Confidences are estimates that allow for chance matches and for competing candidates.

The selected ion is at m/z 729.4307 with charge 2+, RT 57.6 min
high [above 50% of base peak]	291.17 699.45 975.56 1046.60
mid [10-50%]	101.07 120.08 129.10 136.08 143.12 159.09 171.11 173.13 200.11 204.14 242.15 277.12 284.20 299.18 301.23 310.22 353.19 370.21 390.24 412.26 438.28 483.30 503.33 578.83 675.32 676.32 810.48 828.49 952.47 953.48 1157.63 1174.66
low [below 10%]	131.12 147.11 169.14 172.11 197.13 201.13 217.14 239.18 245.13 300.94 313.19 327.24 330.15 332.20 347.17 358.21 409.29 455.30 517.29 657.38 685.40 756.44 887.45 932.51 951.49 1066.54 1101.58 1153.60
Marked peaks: 147.11 is y1; 204.14 is y2; 291.17 is y3; 390.24 is y4; 503.33 is y5; 699.45 is y7; 828.49 is y8; 975.56 is y9; 1046.60 is y10; 1174.66 is y11; 171.11 is b2; 284.20 is b3; 412.26 is b4; 483.30 is b5; 129.10 is y1-H2O; 810.48 is y8-H2O; 1157.63 is y11-NH3; 578.83 is y11-H2O++; 143.12 is a2; 455.30 is a5; 169.14 is PV-CO internal; 172.11 is QA-CO internal; 197.13 is PV internal; 200.11 is QA internal; 242.15 is IQ internal; 277.12 is FE internal; 299.18 is GIQ internal; 310.22 is PVL internal; 313.19 is IQA internal; 347.17 is QAF internal; 370.21 is GIQA internal; 409.29 is PVLV internal; 101.07 is immonium Q; 120.08 is immonium F
Potential peptides: {"LGIQAFEPVLVSGK": "99%"}
Theoretical neutral mass: 1456.8290 Da
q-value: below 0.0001
Precursor neutral mass: 1456.847 Da

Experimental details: Protein cleavage by trypsin. The fragmentation method was HCD, and the measurements were made on Q Exactive HF-X.